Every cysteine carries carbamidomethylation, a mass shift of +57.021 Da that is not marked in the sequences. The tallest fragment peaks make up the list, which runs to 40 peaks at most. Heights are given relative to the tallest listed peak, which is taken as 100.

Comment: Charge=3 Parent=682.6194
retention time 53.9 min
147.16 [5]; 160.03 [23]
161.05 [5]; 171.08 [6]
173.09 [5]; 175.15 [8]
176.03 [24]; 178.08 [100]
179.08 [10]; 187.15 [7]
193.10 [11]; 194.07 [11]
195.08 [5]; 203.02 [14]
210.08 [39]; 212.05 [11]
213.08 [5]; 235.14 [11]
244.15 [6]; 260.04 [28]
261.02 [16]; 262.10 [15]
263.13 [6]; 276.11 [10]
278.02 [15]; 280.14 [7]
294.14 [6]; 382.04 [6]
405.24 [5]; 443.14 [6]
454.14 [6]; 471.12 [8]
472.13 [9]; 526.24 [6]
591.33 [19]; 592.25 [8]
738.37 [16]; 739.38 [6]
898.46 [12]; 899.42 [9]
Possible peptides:
1. ETCTPTDETLCFGEETR: 0.90
Elemental formula: C82H128N22O35S2; Calculated mass: 2044.8354 Da; Bond coverage: 6 of 16; Neutral mass: 2044.836 Da; Residues whose order the peaks leave open: E1-L10, G13-E14
Peak annotations: {"y5": 591.33, "y6": 738.37, "y7": 898.46, "y2": 276.11, "y1": 175.15, "y5 13C": 592.25, "y6 13C": 739.38, "y3": 405.24}

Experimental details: The digestion used trypsin. Which fragmentation method? HCD. MS2 resolution: low (0.5 m/z tolerance).